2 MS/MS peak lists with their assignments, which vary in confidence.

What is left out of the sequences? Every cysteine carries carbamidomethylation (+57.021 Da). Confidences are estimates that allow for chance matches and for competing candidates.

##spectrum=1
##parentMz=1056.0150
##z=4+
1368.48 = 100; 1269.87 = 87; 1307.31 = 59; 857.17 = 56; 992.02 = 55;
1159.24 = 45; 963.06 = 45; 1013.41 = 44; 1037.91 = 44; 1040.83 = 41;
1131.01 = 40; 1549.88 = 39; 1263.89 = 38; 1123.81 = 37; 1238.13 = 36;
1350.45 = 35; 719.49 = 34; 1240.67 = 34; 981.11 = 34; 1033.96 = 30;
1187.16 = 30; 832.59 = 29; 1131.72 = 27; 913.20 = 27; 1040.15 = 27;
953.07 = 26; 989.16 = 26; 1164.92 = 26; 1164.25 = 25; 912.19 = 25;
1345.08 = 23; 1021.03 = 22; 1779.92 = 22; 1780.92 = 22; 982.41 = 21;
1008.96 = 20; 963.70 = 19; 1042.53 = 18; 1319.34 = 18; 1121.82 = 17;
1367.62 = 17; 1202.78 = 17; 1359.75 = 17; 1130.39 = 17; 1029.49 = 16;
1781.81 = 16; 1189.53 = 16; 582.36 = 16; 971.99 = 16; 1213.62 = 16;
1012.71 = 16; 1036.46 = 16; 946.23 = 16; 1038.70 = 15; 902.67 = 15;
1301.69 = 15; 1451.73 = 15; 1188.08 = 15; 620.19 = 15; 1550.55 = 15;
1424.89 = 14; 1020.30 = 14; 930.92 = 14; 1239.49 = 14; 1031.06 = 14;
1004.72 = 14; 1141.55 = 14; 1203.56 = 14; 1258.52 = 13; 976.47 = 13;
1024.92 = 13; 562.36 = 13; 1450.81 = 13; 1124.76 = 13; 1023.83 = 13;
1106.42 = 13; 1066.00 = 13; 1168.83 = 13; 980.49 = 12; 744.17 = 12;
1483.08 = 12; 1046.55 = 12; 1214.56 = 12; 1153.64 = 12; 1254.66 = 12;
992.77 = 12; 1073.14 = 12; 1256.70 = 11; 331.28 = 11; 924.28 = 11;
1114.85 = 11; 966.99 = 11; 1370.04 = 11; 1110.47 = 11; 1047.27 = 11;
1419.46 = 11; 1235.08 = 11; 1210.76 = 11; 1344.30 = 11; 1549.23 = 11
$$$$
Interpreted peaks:
y4 582.36
y5 719.49
y6 832.59
y8 1123.81
y11 1424.89
y13^2+ 857.17
y15^2+ 963.06
y18^2+ 1131.01
y19^2+ 1187.16
y32^3+ 1307.31
y33^3+ 1350.45
b13^2+ 744.17
b17^2+ 981.11
b18^2+ 1046.55
b22^2+ 1254.66
b27^2+ 1549.23
y27^3+ or y18-H2O^2+ 1121.82
y30^3+ or b11-NH3 1240.67
y8 isotope 1124.76
Candidate peptides:
#1 TAELSLDQFHDKTPYTIMFGPDKCGEDYKLHFIFR isolated at M+1 (very high)
Calculated mass: 4219.0183 Da; Stretches of unproven order: T1-A2, L4-T13, P14-T16, F19-G20, P21-D22, K23-C24, G25-D27, Y28-K29, F32-R35

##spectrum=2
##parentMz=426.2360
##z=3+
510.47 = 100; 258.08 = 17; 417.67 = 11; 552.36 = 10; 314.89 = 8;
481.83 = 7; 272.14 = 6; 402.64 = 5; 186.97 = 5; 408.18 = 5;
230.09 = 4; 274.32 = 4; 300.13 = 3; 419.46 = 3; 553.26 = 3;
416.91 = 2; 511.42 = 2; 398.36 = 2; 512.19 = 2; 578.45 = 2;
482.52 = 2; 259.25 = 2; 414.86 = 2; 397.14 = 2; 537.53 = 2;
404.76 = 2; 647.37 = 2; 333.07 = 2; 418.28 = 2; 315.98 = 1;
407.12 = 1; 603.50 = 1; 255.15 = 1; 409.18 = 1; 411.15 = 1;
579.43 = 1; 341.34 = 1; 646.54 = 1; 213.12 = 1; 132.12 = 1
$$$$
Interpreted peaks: none
Candidate peptides: unidentified

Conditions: Species sampled: Mus musculus. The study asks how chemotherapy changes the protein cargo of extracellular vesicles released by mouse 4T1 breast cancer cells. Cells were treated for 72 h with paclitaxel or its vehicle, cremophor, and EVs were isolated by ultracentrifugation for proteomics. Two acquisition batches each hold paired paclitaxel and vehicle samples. EVs isolated from conditioned EV-depleted medium by sequential ultracentrifugation; 17 µg protein digested in solution, StageTip desalted; nano-RP LC (Ultimate 3000) coupled to LTQ Orbitrap Elite, LC-MS/MS. Mass spectrometer: LTQ Orbitrap Elite. The fragment scans are low resolution (about ±0.5 m/z).